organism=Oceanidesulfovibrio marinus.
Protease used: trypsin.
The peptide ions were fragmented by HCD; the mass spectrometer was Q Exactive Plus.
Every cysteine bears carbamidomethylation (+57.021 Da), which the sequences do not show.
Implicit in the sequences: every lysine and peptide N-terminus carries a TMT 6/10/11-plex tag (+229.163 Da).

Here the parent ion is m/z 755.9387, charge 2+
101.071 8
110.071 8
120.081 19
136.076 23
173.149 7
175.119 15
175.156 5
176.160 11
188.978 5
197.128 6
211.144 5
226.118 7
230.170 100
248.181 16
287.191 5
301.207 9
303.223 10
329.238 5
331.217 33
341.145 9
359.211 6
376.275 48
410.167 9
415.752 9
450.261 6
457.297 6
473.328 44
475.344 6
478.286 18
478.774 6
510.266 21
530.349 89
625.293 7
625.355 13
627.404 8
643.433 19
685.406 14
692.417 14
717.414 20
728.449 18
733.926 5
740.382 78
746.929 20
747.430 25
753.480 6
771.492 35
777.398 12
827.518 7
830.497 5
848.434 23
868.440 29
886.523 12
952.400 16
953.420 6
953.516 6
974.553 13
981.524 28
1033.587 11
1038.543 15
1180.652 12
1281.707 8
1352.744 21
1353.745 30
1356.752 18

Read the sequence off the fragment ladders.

The precursor appears at m/z 755.9387 with charge 2+; its neutral mass is 1509.863 Da.

For the y series, read from the C-terminus and start from water plus a proton (19.018):
y1 376.275: +357.257 = K(+229.16)
y2 473.328: +97.053 = P
y3 530.349: +57.021 = G
y4 643.433: +113.084 = L/I
y5 771.492: +128.059 = Q
y6 886.523: +115.031 = tentatively D
y7 1033.587: +147.064 = F
y8 1180.652: +147.065 = F
Final y -> MH+: 330.22 = T with the terminal +229.16

In the b series, reading runs from the N-terminus and begins at a proton (1.007):
b1 331.217: +330.210 = T with the terminal +229.16
b2 478.286: +147.069 = F
b3 625.355: +147.069 = F
b4 740.382: +115.027 = tentatively D
b5 868.440: +128.058 = Q
b6 981.524: +113.084 = L/I
b7 1038.543: +57.019 = G
Last b -> MH+ - H2O (whole peptide): 454.32 = a gap, perhaps K(+229.16) + P

Sequence with mass gaps: TFF{115.027}QLGPK. L stands for leucine or isoleucine, which have the same mass.

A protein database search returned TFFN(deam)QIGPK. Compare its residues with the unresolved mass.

- N(deam): calculated 115.027, observed 115.027
Peptide mass: 1509.860 Da (calculated).

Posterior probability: 0.99
Fragment matches: Q immonium = 101.071, F immonium = 120.081, intact tag = 230.170, a1 = 303.223, b1 = 331.217, y1 = 376.275, y2 = 473.328, b2 = 478.286, y3 = 530.349, b3 = 625.355, y4 = 643.433, b4 = 740.382, precursor-H2O²⁺ = 746.929, precursor-NH3²⁺ = 747.430, y5 = 771.492, b5 = 868.440, y6 = 886.523, b6 = 981.524, y7 = 1033.587, b7 = 1038.543, y8 = 1180.652